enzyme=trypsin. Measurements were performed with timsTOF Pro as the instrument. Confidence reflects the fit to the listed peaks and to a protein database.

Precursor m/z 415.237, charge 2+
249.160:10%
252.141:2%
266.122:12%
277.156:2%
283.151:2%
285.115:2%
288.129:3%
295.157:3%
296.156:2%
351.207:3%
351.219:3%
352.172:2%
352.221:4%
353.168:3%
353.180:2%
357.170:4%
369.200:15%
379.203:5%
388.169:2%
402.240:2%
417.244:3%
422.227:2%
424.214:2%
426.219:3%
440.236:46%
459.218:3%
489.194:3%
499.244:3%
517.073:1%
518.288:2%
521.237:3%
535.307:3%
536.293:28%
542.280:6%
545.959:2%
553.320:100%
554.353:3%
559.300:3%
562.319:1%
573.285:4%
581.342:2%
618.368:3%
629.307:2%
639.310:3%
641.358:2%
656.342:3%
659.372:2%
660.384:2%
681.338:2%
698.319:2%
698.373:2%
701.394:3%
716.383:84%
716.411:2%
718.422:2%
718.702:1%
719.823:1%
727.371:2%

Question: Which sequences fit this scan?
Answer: IYIAGHR - secure, 99%

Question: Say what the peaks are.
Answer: 249.160 (a2); 266.122 (int(AGH)); 277.156 (b2); 352.172 (y3-NH3); 369.200 (y3); 422.227 (y4-H2O); 440.236 (y4); 536.293 (y5-NH3); 553.320 (y5); 716.383 (y6)

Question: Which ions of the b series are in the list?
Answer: b2.